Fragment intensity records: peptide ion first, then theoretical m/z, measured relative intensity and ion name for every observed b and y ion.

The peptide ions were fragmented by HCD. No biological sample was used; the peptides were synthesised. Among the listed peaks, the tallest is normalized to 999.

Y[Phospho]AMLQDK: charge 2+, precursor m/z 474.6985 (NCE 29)
147.1128 110 y1
262.1397 470 y2
315.0740 789 b2
317.6651 30 y5++
390.1983 300 y3
446.1145 240 b3
503.2824 769 y4
559.1986 20 b4
634.3229 999 y5
705.3600 370 y6

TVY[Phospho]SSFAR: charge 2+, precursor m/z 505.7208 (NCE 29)
175.1190 30 y1
201.1234 160 b2
246.1561 20 y2
393.2245 30 y3
444.1530 40 b3
455.1969 150 y7++
480.2565 60 y4
567.2885 180 y5
810.3182 999 y6
909.3866 60 y7

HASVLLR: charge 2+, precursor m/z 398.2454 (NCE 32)
175.1190 310 y1
209.1033 529 b2
288.2030 30 y2
296.1353 30 b3
395.2037 50 b4
401.2871 60 y3
500.3555 70 y4
508.2878 60 b5
587.3875 819 y5
658.4246 999 y6

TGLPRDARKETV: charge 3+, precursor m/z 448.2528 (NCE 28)
118.0863 60 y1
159.0764 60 b2
219.1339 40 y2
272.1605 20 b3
352.2085 999 y6++
434.2434 10 b8++
498.2909 30 b9++
536.2989 509 y9++
562.8122 150 b10++
592.8409 230 y10++
613.3360 190 b11++
621.3517 879 y11++
640.3413 699 b6
703.4097 20 y6

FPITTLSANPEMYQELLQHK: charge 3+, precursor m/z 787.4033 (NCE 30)
147.1128 350 y1
245.1284 929 b2
284.1717 749 y2
358.2125 180 b3
412.2303 400 y3
459.2602 140 b4
525.3143 599 y4
560.3079 100 b5
638.3984 539 y5
673.3920 150 b6
708.3530 559 y11++
765.3745 130 y12++
767.4410 669 y6
831.4611 160 b8
895.4996 569 y7
945.5040 969 b9
1001.9988 180 y17++
1058.5629 999 y8
1171.5994 160 b11
1189.6034 699 y9
1302.6399 140 b12
1415.6987 599 y11

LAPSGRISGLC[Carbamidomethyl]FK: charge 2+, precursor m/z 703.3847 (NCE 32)
147.1128 90 y1
185.1284 70 b2
294.1812 120 y2
454.2119 70 y3
519.2817 10 y9++
582.3358 10 b6
611.3240 999 y11++
624.3174 20 y5
646.8427 220 y12++
711.3494 30 y6
782.4519 20 b8
824.4335 20 y7
839.4734 20 b9
952.5574 60 b10
1037.5560 30 y9
1112.5881 70 b11
1124.5881 40 y10
1221.6409 210 y11
1259.6565 30 b12

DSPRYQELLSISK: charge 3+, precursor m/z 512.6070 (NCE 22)
203.0663 170 b2
234.1448 20 y2
274.1761 10 y5++
330.7182 10 y6++
347.2289 20 y3
374.1747 30 b6++
434.2609 130 y4
438.6960 50 b7++
495.2380 50 b8++
547.3450 180 y5
551.7800 20 b9++
618.8510 20 y10++
660.4291 80 y6
667.3774 999 y11++
747.3420 10 b6
789.4716 60 y7
876.3846 60 b7
989.4687 20 b8

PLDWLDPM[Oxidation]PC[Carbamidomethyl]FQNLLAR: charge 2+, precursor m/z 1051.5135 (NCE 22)
175.1190 100 y1
246.1561 70 y2
326.1711 100 b3
359.2401 60 y3
472.3242 20 y4
512.2504 110 b4
586.3671 30 y5
625.3344 250 b5
681.8365 50 y11++
714.4257 30 y6
740.3614 999 b6
861.4941 20 y7
888.9316 80 y14++
946.4451 50 y15++
984.4495 190 b8
1118.5775 240 y9
1241.5330 10 b10
1362.6656 579 y11
1477.6926 130 y12
1590.7767 30 y13